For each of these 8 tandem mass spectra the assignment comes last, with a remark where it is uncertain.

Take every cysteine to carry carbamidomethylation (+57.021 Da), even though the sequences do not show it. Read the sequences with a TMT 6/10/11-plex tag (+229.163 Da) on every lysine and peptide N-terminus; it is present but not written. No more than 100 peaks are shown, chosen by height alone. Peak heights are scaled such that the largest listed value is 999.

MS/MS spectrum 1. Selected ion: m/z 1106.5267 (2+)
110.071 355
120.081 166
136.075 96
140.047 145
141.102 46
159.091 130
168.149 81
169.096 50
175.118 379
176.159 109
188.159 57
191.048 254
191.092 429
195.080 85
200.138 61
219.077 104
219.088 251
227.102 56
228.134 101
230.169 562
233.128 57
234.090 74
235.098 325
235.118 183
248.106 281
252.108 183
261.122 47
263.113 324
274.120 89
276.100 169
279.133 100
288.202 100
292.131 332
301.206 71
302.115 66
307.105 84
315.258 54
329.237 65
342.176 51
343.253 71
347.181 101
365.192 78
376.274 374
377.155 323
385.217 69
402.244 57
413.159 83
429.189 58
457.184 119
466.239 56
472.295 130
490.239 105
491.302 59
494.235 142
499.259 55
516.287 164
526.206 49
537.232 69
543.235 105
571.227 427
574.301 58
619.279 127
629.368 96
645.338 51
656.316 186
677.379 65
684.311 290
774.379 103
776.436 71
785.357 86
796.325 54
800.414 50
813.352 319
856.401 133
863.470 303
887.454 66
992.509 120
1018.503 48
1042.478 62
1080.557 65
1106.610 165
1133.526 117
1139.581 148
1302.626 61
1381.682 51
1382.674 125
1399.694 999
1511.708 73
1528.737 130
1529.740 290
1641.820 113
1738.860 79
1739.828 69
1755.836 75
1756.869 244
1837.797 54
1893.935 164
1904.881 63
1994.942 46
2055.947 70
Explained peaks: none made
Possible sequences: unknown
Precursor neutral mass: 2211.039 Da

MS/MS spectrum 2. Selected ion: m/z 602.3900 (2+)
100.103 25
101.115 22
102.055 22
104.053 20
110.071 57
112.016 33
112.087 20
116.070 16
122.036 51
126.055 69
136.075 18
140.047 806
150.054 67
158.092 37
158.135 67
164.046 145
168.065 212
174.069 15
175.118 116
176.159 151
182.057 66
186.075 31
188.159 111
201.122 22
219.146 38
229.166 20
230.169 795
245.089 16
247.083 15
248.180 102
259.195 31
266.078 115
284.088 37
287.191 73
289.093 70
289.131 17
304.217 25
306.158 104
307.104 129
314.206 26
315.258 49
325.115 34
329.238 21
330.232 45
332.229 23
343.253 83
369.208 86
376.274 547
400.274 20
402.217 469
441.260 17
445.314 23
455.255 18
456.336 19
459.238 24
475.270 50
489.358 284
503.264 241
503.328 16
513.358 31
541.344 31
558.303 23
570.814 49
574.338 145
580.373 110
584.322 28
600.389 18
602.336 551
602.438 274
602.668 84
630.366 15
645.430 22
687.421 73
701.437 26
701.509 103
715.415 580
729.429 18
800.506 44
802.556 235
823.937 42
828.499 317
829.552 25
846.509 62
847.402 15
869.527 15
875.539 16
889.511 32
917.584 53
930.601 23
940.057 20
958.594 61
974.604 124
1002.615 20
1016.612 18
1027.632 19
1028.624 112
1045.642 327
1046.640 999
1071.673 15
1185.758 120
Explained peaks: 376.274 y1; 489.358 y2; 701.509 y4; 802.556 y5; 917.584 y6; 287.191 b1; 402.217 b2; 503.264 b3; 715.415 b5; 828.499 b6; 584.322 b4-18; 259.195 a1; 475.270 a3; 687.421 a5; 800.506 a6; 314.206 int(TVL); 230.169 whole tag
Possible sequences:
1. GDTVLIK	speculative, 30%
Precursor neutral mass: 1202.765 Da

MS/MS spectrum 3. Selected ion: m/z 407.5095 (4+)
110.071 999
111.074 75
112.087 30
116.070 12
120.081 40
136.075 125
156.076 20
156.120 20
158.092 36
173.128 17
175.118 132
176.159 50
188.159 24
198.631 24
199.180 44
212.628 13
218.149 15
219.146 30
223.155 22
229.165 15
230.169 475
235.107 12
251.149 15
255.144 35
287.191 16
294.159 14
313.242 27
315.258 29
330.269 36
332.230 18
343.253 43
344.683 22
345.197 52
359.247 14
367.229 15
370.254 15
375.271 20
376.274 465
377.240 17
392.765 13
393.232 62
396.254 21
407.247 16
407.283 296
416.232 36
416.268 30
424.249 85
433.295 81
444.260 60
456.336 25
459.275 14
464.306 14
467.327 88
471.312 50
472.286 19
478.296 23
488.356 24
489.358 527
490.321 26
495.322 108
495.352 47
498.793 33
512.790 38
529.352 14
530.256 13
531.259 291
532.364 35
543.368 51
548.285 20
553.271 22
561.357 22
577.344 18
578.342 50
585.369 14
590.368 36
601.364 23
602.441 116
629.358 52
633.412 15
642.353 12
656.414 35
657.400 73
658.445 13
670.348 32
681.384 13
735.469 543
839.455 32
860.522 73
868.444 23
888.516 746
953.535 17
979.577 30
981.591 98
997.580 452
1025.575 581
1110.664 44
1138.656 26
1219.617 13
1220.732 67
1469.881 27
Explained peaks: 376.274 y1; 489.358 y2; 602.441 y3; 370.254 y4^2; 345.197 b1; 416.232 b2; 531.259 b3; 888.516 b4; 1025.575 b5; 1138.656 b6; 359.247 y1-17; 860.522 a4; 997.580 a5; 1110.664 a6; 223.155 int(HI-28); 251.149 int(HI); 467.327 int(KH-28); 495.322 int(KH); 681.384 int(ADKH); 110.071 H immonium; 230.169 whole tag; 111.074 H immonium iso1
Possible sequences:
1. DADKHIIK	good, 95%
Mass error: +1.0 ppm | Bonds covered: 7 of 7 | Protein match: Isoleucine--tRNA ligase, cytoplasmic (NEMVEDRAFT_v1g168885, A7SCA3) | Precursor neutral mass: 1626.009 Da

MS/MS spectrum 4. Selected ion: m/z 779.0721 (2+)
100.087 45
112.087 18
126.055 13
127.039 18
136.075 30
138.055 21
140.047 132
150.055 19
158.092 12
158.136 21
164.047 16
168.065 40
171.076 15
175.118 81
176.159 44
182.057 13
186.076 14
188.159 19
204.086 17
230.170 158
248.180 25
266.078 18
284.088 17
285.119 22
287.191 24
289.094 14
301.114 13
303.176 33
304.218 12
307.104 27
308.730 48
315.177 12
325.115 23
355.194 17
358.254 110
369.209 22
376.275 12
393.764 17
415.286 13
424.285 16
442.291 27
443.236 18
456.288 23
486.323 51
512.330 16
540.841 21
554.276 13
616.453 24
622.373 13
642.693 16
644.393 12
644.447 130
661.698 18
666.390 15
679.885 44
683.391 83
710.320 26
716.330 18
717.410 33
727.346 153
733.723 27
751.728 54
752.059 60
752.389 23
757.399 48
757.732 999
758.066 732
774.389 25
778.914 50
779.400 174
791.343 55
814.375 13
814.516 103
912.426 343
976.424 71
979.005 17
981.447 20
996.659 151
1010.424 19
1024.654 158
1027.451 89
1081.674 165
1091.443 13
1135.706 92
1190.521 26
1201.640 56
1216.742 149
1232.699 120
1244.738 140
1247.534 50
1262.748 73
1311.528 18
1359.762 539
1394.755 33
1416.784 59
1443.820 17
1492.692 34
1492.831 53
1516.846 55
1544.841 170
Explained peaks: none made
Possible sequences: not identified
Precursor neutral mass: 1556.130 Da

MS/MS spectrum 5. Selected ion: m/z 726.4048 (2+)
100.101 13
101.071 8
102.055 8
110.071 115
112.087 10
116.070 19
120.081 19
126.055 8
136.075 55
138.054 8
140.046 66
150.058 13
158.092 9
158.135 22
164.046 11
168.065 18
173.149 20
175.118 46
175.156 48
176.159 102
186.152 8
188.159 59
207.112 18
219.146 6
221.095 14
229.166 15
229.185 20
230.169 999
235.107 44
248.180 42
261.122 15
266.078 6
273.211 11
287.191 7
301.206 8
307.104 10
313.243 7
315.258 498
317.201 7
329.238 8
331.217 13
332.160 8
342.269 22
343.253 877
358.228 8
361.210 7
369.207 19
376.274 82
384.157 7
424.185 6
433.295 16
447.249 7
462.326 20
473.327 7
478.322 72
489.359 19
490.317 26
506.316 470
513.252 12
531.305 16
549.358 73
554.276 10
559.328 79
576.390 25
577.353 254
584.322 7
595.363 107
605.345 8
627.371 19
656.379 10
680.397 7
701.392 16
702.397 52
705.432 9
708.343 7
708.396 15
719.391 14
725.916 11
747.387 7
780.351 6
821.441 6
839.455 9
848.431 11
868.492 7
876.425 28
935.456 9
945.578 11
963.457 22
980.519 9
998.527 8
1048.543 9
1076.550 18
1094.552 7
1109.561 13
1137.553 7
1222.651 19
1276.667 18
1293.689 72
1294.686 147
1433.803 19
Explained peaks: none made
Possible sequences: unknown
Precursor neutral mass: 1450.795 Da

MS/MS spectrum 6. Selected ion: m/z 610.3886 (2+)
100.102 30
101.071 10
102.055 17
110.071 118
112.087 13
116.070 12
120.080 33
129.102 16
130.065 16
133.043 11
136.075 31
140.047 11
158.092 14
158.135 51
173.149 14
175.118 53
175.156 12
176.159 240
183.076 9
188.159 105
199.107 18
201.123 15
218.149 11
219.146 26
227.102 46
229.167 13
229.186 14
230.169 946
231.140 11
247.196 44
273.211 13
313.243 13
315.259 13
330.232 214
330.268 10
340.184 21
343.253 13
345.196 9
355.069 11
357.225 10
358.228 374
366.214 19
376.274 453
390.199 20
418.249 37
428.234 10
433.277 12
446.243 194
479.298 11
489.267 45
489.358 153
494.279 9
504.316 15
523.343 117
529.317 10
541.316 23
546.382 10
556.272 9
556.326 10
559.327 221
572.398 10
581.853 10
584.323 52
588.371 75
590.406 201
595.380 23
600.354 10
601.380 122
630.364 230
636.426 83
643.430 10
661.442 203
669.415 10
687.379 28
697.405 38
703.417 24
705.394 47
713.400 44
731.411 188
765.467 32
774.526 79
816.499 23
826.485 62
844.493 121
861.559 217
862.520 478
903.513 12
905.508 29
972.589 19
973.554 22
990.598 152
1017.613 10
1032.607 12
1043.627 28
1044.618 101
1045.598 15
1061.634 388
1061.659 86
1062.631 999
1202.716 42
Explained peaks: 376.274 y1; 489.358 y2; 590.406 y3; 661.442 y4; 774.526 y5; 861.559 y6; 446.243 b2; 559.327 b3; 630.364 b4; 731.411 b5; 844.493 b6; 572.398 y3-18; 643.430 y4-18; 428.234 b2-18; 541.316 b3-18; 713.400 b5-18; 826.485 b6-18; 418.249 a2; 703.417 a5; 816.499 a6; 601.380 p-18^2; 102.055 E immonium; 230.169 whole tag
Possible sequences:
1. ESLATLK	good, 95%
Mass error: +3.0 ppm | Bonds covered: 6 of 6 | Protein match: phosphatidylinositol-3,4-bisphosphate 4-phosphatase (NEMVEDRAFT_v1g239540, A7RN83) | Precursor neutral mass: 1218.763 Da

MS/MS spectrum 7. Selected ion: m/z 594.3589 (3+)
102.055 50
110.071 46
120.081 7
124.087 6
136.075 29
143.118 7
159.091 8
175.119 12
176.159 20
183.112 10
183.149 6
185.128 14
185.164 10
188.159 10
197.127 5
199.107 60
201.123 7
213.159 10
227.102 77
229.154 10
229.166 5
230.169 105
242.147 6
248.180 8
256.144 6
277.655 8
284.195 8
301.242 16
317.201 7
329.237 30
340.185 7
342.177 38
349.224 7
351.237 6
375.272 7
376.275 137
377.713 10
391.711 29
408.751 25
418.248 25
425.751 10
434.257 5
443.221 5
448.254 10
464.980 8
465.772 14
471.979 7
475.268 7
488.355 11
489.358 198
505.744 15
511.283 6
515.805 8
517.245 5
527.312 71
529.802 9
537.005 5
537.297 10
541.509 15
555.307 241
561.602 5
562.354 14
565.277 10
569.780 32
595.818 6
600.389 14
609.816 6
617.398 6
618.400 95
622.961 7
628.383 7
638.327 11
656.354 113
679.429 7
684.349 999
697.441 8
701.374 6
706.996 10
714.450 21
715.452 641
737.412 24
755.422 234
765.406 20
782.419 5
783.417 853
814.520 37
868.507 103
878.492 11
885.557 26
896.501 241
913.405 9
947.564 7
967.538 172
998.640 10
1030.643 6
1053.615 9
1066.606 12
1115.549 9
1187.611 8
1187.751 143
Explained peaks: 376.275 y1; 489.358 y2; 618.400 y3; 715.452 y4; 814.520 y5; 885.557 y6; 998.640 y7; 317.201 b1; 418.248 b2; 555.307 b3; 684.349 b4; 783.417 b5; 896.501 b6; 967.538 b7; 1066.606 b8; 600.389 y3-18; 697.441 y4-18; 349.224 y4-18^2; 537.297 b3-18; 765.406 b5-18; 878.492 b6-18; 475.268 b7-18^2; 527.312 a3; 656.354 a4; 755.422 a5; 868.507 a6; 185.128 int(IA); 185.164 int(VI-28); 197.127 int(VP); 199.107 int(PE-28); 213.159 int(VI); 227.102 int(PE); 284.195 int(VIA); 340.185 int(PEL); 102.055 E immonium; 110.071 H immonium; 230.169 whole tag
Possible sequences:
1. STHEVIAVPELK	firm, 99%
Mass error: +2.7 ppm | Bonds covered: 11 of 11 | Protein match: Uncharacterized protein (NEMVEDRAFT_v1g133818, A7SV91) | Precursor neutral mass: 1780.055 Da

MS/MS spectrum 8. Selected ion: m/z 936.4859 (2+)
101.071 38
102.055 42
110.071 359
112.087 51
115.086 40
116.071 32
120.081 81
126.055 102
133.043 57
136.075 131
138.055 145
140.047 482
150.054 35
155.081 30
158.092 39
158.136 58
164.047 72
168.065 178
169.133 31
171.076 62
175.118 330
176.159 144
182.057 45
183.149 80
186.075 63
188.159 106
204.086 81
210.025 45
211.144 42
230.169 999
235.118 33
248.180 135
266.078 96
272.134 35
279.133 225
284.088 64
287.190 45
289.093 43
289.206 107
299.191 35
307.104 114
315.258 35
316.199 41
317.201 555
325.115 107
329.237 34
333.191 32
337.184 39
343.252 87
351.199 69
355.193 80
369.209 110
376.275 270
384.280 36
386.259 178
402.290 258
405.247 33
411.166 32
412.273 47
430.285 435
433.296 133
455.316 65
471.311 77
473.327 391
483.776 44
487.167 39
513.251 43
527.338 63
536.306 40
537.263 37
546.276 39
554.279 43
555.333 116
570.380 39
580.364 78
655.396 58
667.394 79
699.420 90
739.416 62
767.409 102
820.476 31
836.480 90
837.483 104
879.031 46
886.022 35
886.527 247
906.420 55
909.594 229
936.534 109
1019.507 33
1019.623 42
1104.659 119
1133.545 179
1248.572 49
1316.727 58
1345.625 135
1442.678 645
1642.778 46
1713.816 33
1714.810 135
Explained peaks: 175.118 y1; 546.276 y4; 906.420 y7; 1019.507 y8; 1133.545 y9; 1248.572 y10; 1345.625 y11; 1442.678 y12; 317.201 b1; 430.285 b2; 527.338 b3; 739.416 b5; 158.092 y1-17; 272.134 y2-17; 412.273 b2-18; 289.206 a1; 402.290 a2; 537.263 int(PPDNI); 112.087 R-17 immonium; 133.043 C(cam) immonium; 230.169 whole tag
Possible sequences:
1. SIPPDNISCLAWNR	firm, 99%
Mass error: +0.5 ppm | Bonds covered: 9 of 13 | Protein match: Protein transport protein Sec31A (NEMVEDRAFT_v1g100359, A7S107) | Precursor neutral mass: 1870.957 Da

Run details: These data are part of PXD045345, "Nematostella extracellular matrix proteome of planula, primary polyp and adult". Species sampled: Nematostella vectensis. Digested with trypsin. The mass spectrometer used for acquisition was Q Exactive.